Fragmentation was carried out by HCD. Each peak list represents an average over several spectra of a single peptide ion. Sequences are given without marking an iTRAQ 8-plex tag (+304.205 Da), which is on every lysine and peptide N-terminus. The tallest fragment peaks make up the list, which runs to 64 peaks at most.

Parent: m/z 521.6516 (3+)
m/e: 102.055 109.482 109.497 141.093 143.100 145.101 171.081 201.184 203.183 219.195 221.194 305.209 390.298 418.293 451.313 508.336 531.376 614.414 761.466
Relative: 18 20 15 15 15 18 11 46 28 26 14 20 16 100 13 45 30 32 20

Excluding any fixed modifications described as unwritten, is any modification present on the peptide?
No modification to report.

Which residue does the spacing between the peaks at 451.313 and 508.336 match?
Subtraction gives 57.023, which matches the residue mass of glycine (G) (57.021).

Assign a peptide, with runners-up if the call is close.
ILTEFFGK
Confidence: 99%

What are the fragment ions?
mz,ion
451.313,y1
508.336,y2
418.293,b1
531.376,b2
761.466,b4
614.414,b3-H2O
390.298,a1
102.055,E immonium
305.209,intact tag

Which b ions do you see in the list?
b1, b2 and b4.

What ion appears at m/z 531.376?
At m/z 531.376: b2, corresponding to the first 2 residues (IL), charge 1+.

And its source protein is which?
Heat shock 70 kDa protein 14 (HSP70-14, Q9S7C0), residues 350 to 357; number of other genes with the same peptide: 1.

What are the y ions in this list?
y1 and y2.